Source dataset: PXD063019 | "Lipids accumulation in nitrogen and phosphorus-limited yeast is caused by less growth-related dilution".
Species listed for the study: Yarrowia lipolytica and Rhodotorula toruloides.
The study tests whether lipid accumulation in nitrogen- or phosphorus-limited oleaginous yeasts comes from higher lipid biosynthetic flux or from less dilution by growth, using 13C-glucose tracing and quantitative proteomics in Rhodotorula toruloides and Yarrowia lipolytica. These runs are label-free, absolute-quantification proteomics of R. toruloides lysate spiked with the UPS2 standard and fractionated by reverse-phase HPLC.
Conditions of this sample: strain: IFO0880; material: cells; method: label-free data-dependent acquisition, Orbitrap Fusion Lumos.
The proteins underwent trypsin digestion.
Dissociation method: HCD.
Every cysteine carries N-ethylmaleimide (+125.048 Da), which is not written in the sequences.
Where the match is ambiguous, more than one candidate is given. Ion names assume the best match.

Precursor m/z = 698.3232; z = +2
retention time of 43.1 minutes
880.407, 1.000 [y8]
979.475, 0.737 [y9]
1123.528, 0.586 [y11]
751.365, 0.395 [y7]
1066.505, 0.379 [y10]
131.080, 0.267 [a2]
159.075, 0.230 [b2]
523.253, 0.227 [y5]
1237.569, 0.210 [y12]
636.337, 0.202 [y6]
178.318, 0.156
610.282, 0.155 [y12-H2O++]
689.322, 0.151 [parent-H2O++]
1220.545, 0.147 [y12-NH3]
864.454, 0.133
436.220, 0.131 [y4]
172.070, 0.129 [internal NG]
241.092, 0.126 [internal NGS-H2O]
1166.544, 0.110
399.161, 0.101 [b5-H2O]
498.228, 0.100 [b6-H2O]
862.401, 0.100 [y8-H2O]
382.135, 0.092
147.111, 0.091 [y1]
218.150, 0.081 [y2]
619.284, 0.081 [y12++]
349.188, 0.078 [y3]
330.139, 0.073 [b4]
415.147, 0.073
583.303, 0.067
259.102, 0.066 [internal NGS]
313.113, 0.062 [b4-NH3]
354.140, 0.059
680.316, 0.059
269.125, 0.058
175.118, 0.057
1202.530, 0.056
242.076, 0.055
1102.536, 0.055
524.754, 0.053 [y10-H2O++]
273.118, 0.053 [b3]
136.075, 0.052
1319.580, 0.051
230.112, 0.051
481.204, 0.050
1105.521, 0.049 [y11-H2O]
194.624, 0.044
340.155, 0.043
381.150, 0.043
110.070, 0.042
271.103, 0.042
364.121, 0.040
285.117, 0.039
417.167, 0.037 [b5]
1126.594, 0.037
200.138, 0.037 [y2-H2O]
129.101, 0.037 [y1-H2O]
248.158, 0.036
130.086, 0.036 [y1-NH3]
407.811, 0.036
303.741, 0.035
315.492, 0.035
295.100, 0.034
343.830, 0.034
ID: SANGSVEDLSSMAK (prob. 99%)
Elemental formula: C55H94N16O24S
Calculated monoisotopic mass: 1394.6348 Da
Precursor mass error: -2.1 ppm
Precursor neutral mass: 1394.632 Da